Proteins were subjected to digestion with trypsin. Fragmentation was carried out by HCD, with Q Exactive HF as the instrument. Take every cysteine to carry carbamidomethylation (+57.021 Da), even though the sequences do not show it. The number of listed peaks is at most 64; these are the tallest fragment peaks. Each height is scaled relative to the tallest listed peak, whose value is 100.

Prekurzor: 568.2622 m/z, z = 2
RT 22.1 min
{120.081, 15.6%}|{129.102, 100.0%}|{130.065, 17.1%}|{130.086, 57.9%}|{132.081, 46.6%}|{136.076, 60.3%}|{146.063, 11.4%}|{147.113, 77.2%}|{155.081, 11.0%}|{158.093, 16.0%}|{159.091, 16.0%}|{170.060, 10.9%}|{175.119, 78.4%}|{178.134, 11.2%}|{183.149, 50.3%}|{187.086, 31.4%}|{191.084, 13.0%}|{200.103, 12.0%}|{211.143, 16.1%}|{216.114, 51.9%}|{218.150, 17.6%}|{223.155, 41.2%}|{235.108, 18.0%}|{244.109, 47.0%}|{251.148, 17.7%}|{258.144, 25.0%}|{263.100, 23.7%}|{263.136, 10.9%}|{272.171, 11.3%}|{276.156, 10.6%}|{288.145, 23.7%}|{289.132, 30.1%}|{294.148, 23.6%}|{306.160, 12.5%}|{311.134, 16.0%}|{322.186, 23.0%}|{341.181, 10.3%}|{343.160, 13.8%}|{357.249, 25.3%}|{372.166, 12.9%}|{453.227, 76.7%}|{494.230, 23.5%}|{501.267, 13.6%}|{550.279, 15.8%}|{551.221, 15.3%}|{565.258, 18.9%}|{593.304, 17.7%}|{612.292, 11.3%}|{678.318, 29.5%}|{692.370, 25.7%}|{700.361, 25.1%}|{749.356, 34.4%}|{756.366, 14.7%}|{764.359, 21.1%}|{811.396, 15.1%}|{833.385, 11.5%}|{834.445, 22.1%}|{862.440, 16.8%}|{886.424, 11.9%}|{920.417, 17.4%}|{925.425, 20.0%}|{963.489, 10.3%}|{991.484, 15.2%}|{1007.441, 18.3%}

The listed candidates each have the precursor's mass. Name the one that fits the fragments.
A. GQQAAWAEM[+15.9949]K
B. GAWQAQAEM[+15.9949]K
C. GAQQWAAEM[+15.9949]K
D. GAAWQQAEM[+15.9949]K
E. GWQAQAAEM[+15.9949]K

Option E.

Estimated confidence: 98%
Peak identities:
129.102,y1-18
130.086,y1-17
147.113,y1
159.091,immonium W
216.114,a2
244.109,b2
294.148,y2
372.166,b3
494.230,y4
501.267,y5-64
565.258,y5
700.361,y7-64
764.359,y7